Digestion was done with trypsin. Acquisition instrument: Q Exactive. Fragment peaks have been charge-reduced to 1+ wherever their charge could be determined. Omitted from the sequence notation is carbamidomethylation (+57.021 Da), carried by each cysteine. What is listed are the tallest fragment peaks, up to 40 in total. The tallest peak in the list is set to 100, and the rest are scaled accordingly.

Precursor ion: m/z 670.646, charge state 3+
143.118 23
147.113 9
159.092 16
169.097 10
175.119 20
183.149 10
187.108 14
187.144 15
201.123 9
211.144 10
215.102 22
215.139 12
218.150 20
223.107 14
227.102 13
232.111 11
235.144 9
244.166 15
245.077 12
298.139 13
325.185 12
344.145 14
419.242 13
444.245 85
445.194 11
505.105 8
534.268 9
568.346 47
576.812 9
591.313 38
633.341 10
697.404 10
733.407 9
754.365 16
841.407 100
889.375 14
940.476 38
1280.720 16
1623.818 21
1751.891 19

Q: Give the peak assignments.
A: 147.113 is y1, 218.150 is y2, 444.245 is y4, 591.313 is y5, 841.407 is y7, 940.476 is y8, 215.102 is b2, 344.145 is b3, 201.123 is y2-NH3, 889.375 is b8-H2O, 187.108 is a2, 227.102 is internal-PE, 245.077 is internal-DE, 298.139 is internal-PEA, 445.194 is internal-DELS

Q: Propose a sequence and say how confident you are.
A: VDELSMMTYVSYFPEAK (firm, 99%)

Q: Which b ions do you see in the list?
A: b2 and b3.

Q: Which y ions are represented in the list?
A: y1, y2, y4, y5, y7 and y8.

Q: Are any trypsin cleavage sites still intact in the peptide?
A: None were missed.

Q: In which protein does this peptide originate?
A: Calponin-homology (CH) domain-containing protein (NEMVEDRAFT_v1g239614, A7RNL3), residues 573 to 589.